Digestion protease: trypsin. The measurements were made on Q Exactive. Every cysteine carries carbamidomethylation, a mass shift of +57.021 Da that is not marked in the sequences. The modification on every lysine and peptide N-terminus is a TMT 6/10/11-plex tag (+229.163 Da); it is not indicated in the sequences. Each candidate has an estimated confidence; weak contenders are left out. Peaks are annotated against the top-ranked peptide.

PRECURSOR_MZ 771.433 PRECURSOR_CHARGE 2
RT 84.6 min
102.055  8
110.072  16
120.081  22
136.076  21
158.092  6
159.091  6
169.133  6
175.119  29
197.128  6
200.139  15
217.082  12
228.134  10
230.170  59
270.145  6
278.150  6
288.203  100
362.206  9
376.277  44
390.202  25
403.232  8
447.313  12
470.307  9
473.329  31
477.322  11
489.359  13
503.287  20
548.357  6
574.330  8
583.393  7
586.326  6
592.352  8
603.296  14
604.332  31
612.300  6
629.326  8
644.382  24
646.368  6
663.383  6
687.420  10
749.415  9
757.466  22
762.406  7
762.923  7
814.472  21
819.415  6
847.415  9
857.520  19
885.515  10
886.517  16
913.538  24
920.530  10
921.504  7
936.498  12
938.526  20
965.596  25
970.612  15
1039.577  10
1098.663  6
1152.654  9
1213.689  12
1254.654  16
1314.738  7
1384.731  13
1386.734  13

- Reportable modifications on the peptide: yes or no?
  No, nothing to report.

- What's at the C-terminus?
  Arginine [R].

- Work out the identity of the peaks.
  175.119 (y(1)+) | 288.203 (y(2)+) | 403.232 (y(3)+) | 629.326 (y(5)+) | 938.526 (y(8)+) | 1039.577 (y(9)+) | 1152.654 (y(10)+) | 390.202 (b(1)+) | 503.287 (b(2)+) | 604.332 (b(3)+) | 814.472 (b(5)+) | 913.538 (b(6)+) | 1254.654 (b(9)+) | 158.092 (y(1)-NH3+) | 612.300 (y(5)-NH3+) | 920.530 (y(8)-H2O+) | 921.504 (y(8)-NH3+) | 586.326 (b(3)-H2O+) | 362.206 (a(1)+) | 762.923 (precursor-NH3++) | 102.055 (imm(E)) | 230.170 (whole tag)

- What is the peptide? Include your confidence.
  CLTPLVPEDLR (high, 99%)

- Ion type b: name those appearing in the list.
  b1, b2, b3, b5, b6 and b9.

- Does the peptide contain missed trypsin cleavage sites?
  No missed cleavages.